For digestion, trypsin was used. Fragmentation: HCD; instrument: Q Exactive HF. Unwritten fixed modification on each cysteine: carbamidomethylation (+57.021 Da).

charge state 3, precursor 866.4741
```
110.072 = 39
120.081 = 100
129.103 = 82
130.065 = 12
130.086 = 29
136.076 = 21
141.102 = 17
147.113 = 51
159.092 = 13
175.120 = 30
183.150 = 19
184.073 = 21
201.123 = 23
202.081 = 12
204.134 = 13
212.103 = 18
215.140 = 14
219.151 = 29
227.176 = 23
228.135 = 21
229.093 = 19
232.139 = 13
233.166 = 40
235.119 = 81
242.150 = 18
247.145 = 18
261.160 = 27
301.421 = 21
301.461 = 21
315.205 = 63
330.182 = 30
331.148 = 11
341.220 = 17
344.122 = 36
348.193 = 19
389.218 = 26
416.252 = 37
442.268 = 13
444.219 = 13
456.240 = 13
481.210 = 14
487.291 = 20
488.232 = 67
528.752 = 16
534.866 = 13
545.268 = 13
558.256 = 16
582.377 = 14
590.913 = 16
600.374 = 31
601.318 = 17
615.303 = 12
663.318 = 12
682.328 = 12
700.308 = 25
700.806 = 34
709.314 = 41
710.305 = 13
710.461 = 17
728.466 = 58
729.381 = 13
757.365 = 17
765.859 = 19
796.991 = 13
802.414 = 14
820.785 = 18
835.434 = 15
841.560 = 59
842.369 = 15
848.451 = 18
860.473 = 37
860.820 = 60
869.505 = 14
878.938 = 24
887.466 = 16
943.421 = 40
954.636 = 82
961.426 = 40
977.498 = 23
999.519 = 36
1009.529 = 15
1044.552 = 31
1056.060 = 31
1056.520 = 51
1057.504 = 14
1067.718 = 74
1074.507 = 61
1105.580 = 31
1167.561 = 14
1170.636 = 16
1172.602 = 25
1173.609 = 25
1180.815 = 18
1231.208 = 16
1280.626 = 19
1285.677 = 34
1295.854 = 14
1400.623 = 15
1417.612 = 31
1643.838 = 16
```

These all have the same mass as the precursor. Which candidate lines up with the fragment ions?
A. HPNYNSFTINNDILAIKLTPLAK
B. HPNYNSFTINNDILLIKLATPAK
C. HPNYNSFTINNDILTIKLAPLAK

Answer: B
Counting the matched b and y ions gives 13 for A, 22 for B and 13 for C.

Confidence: 0.99
Peak annotations: 110.072 Imm-H, 120.081 Imm-F, 129.103 y1-H2O, 130.086 y1-NH3, 136.076 Imm-Y, 147.113 y1, 184.073 int. NS-H2O, 201.123 y2-NH3, 202.081 int. NS, 212.103 int. PN, 215.140 int. TI, 227.176 int. IL, 228.135 int. IN, 229.093 int. NN, 235.119 b2, 315.205 y3, 331.148 b3-H2O, 344.122 int. NND, 416.252 y4, 481.210 b8++, 487.291 y5, 528.752 b9-H2O++, 590.913 y11++, 600.374 y6, 700.308 b12-H2O++, 700.806 b12-NH3++, 709.314 b12++, 710.461 y7-H2O, 728.466 y7, 765.859 b13++, 841.560 y8, 842.369 b7-H2O, 860.473 p-H2O+++, 878.938 b15++, 943.421 b8-H2O, 954.636 y9, 961.426 b8, 999.519 b17++, 1056.060 b18++, 1067.718 y10, 1074.507 b9, 1180.815 y11, 1295.854 y12, 1417.612 b12